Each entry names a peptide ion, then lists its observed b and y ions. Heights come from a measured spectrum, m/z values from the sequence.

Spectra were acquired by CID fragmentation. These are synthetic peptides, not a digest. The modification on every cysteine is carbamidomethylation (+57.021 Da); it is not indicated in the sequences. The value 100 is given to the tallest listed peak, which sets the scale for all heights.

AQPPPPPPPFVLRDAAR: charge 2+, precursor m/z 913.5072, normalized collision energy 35
317.193 5 y3
432.220 1 y4
619.854 6 y11^2
668.380 8 y12^2
716.907 48 y13^2
765.433 18 y14^2
782.420 2 b8
800.474 2 y7
813.959 100 y15^2
879.472 1 b9
1238.693 2 b12
1335.753 3 y12
1432.806 5 y13
1509.821 5 b14
1529.859 3 y14
1651.896 2 b16

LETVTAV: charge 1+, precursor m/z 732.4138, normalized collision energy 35
243.134 5 b2
290.171 3 y3
344.182 6 b3
389.239 3 y4
443.250 15 b4
490.287 11 y5
544.298 23 b5
615.335 100 b6

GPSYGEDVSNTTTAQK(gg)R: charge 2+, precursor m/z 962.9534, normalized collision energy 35
405.177 2 b4
417.257 11 y2
462.198 2 b5
517.273 2 y8^2
545.315 22 y3
591.241 4 b6
616.353 28 y4
667.837 2 y11^2
706.268 15 b7
717.400 28 y5
732.358 2 y12^2
760.869 8 y13^2
805.336 21 b8
818.448 30 y6
842.400 25 y14^2
875.898 3 b16^2
885.916 17 y15^2
892.368 5 b9
919.496 29 y7
934.443 7 y16^2
1006.411 5 b10
1033.538 31 y8
1107.459 3 b11
1120.571 100 y9
1208.507 3 b12
1219.639 33 y10
1309.554 3 b13
1334.666 27 y11
1380.591 3 b14
1463.708 7 y12
1508.650 2 b15
1520.730 16 y13
1683.793 2 y14
1750.788 8 b16
1770.825 3 y15

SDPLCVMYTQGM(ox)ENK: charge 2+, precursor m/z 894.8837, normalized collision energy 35
390.198 2 y3
413.203 3 b4
537.234 4 y4
573.234 10 b5
594.255 17 y5
672.302 21 b6
688.786 2 y11^2
722.314 11 y6
745.328 2 y12^2
793.854 100 y13^2
803.343 28 b7
823.361 30 y7
851.368 4 y14^2
966.406 25 b8
986.425 36 y8
1067.454 9 b9
1117.465 45 y9
1195.512 9 b10
1216.534 20 y10
1252.534 3 b11
1376.564 14 y11
1399.569 4 b12
1528.612 3 b13
1642.655 3 b14

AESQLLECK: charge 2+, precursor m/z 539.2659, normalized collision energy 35
201.087 24 b2
288.119 6 b3
307.143 27 y2
416.178 6 b4
436.186 54 y3
439.226 34 y7^2
503.747 3 y8^2
529.262 21 b5
549.270 47 y4
642.346 36 b6
662.354 30 y5
771.388 16 b7
790.413 14 y6
877.445 100 y7
931.419 10 b8

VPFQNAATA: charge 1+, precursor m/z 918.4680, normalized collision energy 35
262.140 2 y3
344.197 2 b3
472.255 24 b4
575.278 13 y6
586.298 37 b5
657.336 71 b6
722.347 7 y7
728.373 100 b7
819.400 28 y8
829.420 54 b8